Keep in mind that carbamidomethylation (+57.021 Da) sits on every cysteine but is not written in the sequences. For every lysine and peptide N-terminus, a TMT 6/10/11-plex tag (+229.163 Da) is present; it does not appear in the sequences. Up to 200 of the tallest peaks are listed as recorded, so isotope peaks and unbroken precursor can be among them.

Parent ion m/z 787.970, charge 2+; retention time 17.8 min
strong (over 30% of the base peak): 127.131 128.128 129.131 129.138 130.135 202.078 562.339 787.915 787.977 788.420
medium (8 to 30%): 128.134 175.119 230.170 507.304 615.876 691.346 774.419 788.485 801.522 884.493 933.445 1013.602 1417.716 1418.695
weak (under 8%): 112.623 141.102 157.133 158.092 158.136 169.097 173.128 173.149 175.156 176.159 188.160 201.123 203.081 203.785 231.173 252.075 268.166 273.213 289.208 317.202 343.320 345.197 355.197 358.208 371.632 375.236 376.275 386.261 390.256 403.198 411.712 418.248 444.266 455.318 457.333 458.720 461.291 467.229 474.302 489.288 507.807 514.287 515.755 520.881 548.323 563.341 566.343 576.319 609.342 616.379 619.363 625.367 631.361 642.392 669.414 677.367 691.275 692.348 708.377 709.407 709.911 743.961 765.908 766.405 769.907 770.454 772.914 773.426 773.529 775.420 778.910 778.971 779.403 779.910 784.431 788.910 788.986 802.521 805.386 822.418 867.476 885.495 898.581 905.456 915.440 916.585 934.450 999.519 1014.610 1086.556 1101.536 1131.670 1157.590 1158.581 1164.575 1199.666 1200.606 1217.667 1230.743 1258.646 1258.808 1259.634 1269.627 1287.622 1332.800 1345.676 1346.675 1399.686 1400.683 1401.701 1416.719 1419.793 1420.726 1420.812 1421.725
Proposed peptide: DVKPN(deam)GEK
Probability: 0.99
Chemical formula: C61[13C]12H122N13[15N]3O21 | Monoisotopic mass: 1573.9284 Da | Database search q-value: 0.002 | Neutral mass: 1573.925 Da | Order not shown by the fragments: G6-E7
Identified fragments:
ion	m/z
reporter	129.13
reporter	130.14
reporter	128.13
reporter	129.14
y3	562.34
reporter	127.13
whole tag	230.17
reporter	128.13
b5	1013.60
y5	774.42
y7^2+	615.88
b3	801.52
b5^2+	507.30
a1	317.20
y1	376.28
b1	345.20
a3	773.53
y4	677.37
y7^2+ iso1	616.38
precursor-18^2+	778.97
b2	444.27
y3 iso1	563.34
b5 iso1	1014.61
b5^2+ iso1	507.81
y7	1230.74
b7	1199.67
b3 iso1	802.52
y6^2+	566.34
internal VKPN(deam)	669.41
b4	898.58
y5 iso1	775.42
y6	1131.67
whole tag iso1	231.17

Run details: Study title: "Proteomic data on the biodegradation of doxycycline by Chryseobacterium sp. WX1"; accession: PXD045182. The sample comes from Chryseobacterium sp. P567. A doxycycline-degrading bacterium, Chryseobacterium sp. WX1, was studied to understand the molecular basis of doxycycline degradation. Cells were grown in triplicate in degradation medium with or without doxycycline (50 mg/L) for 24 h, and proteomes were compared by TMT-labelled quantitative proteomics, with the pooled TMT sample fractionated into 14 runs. Sample details: strain: WX1; material: cells; time: 24 h; medium: doxycycline degradation medium. Peptides were produced with trypsin as the protease. Peptides were fragmented with HCD and the spectra were recorded on Orbitrap Exploris 480.